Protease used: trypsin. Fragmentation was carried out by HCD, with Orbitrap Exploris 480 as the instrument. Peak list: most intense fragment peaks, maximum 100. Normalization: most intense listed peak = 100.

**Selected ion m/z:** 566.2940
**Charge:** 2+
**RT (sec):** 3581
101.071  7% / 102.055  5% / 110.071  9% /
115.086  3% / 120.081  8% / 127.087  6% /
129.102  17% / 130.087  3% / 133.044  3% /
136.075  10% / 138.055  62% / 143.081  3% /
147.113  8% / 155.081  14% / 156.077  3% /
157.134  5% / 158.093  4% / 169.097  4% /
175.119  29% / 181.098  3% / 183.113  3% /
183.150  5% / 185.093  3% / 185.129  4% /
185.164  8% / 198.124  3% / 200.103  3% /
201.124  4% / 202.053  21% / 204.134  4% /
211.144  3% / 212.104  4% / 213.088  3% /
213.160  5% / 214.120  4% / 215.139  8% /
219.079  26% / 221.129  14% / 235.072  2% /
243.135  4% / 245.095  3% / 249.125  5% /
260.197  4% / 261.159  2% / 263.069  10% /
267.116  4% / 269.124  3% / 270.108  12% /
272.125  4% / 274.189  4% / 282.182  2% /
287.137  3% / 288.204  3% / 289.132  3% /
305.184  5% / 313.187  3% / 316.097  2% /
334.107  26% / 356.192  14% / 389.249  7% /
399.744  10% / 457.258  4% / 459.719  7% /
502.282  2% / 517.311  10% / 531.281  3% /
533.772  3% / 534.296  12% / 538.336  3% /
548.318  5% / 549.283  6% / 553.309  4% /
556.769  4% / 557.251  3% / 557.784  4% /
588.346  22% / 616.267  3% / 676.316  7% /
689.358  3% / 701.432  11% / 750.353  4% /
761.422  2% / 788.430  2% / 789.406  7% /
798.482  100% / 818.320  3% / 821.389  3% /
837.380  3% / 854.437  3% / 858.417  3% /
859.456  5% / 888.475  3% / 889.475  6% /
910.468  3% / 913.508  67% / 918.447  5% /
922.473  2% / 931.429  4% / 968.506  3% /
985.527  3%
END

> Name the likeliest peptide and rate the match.
#1 AM(+15.99)DPIAQTIR	very high

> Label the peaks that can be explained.
y7	798.48
y8	913.51
y1	175.12
b2	219.08
b3	334.11
y5	588.35
b2-CH4SO	155.08
b3-CH4SO	270.11
parent-CH4SO²⁺	534.30
y6	701.43
y7²⁺	399.74
M(+15.99)D internal	263.07
y4	517.31
TI internal	215.14
y3	389.25
imm. Q	101.07
IA-CO internal	157.13
PI-CO internal	183.15
parent-NH3²⁺	557.78
y8²⁺	457.26
IA internal	185.13
y1-NH3	158.09
PI internal	211.14
DP-CO internal	185.09
IAQ internal	313.19
DP internal	213.09
AQ internal	200.10
y2	288.20
PIA internal	282.18
b3-H2O	316.10

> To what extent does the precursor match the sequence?
The expected m/z is 566.2950, making the error -1.7 ppm.